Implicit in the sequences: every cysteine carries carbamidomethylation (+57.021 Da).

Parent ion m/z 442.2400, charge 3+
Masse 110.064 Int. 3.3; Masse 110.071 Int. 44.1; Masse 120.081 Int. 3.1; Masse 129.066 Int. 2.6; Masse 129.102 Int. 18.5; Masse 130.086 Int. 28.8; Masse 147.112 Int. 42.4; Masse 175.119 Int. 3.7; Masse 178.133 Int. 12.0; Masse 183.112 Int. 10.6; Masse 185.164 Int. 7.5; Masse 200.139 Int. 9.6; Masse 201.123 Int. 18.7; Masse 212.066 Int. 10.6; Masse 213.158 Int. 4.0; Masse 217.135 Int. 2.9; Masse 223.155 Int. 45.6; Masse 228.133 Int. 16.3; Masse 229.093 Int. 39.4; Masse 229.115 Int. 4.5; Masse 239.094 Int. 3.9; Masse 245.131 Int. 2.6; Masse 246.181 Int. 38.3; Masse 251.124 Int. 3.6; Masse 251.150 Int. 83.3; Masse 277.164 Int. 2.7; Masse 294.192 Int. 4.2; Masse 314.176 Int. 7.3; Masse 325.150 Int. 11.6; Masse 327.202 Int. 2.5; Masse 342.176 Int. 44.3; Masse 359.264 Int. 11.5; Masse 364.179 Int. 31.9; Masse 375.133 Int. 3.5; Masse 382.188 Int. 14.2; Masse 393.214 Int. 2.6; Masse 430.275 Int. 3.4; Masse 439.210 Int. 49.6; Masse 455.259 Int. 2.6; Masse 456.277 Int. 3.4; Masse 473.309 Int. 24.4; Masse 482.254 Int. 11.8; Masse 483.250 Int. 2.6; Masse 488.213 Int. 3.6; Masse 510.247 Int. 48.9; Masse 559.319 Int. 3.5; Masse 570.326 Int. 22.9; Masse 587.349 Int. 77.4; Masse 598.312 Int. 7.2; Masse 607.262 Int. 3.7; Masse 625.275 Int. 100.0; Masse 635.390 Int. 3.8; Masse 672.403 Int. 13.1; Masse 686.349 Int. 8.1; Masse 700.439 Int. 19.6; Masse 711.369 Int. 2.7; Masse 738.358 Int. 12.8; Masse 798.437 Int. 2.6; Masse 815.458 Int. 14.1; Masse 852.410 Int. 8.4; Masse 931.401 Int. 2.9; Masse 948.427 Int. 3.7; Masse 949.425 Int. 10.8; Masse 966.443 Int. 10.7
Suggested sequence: HLMGADLNNIVK (almost certain, 99%)
Molecular formula: C57H97N17O17S
Calculated mass: 1323.6969 Da
Share of listed intensity explained: 87%
Bonds covered: 10 of 11
From protein: Mitogen-activated protein kinase 14 (MAPK14, Q16539)
Position in protein: 107-118
Taxon: Homo sapiens
Precursor neutral mass: 1323.698 Da
Annotated peaks:
147.11  y1
246.18  y2
359.26  y3
473.31  y4
587.35  y5
700.44  y6
815.46  y7
251.15  b2
382.19  b3
439.21  b4
510.25  b5
625.28  b6
738.36  b7
966.44  b9
129.10  y1-18
130.09  y1-17
456.28  y4-17
570.33  y5-17
798.44  y7-17
364.18  b3-18
607.26  b6-18
948.43  b9-18
949.43  b9-17
223.16  a2
482.25  a5
129.07  internal GA
185.16  internal IV-28
200.14  internal LN-28
201.12  internal DL-28
213.16  internal IV
217.14  internal LM-28
228.13  internal LN
229.09  internal NN
229.12  internal DL
245.13  internal LM
327.20  internal NIV
342.18  internal LNN
375.13  internal MGAD
455.26  internal LNNI
110.07  imm H

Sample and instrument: The sample originates from Homo sapiens. These are HCD spectra.